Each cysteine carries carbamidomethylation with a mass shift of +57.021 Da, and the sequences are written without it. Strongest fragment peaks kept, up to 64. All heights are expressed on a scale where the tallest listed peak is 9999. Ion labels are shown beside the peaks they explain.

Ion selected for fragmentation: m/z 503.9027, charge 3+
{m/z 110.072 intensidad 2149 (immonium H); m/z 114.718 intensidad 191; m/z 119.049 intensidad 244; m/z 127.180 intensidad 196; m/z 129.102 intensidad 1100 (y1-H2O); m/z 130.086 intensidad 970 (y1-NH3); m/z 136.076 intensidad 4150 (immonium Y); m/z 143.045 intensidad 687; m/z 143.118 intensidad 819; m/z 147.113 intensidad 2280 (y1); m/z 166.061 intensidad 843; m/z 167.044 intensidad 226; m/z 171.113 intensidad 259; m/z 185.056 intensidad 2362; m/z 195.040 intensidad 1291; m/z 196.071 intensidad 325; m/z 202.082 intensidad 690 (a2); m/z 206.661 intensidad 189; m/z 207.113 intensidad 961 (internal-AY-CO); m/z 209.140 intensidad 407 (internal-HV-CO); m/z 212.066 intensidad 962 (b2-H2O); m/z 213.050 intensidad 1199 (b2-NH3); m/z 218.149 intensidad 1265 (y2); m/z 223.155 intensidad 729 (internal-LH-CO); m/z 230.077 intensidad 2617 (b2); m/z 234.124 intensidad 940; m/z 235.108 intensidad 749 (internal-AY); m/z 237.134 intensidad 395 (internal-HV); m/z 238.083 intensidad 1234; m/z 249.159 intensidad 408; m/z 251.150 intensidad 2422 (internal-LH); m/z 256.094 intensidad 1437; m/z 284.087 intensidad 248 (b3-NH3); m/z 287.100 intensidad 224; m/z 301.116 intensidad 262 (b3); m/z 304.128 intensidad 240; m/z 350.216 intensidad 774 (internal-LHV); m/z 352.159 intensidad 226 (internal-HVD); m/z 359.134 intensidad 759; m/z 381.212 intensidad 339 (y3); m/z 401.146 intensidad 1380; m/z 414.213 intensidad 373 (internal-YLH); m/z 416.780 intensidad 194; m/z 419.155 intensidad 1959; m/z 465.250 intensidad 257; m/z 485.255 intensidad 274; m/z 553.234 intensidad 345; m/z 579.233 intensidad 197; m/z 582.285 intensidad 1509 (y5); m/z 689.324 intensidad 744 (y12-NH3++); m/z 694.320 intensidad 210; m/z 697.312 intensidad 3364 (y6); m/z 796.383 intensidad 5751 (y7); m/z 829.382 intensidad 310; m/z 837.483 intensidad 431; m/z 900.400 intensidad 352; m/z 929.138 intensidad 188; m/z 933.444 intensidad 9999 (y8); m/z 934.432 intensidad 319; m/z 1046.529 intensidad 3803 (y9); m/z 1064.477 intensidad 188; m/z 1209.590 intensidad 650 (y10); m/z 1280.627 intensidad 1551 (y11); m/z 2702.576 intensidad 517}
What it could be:
1. DNAYLHVDSNYAK	0.99
Matched intensity: 72% | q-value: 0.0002 | Species: Sordaria macrospora | Measured neutral mass: 1508.686 Da | Order taken from the database: D1-N2, S9-N10

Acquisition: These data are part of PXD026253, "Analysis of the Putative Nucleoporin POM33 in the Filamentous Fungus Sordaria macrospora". Source species: Sordaria macrospora. Sample details: material: mycelium; medium: biomalt maize medium (BMM), liquid; time: 3 days growth; extract: anti-TagRFP-T pulldown, in-gel tryptic digest. The proteins were cleaved with trypsin. Run on Q Exactive HF. These are deconvoluted peaks, so an ion of higher charge, the precursor included, can appear at its 1+ m/z.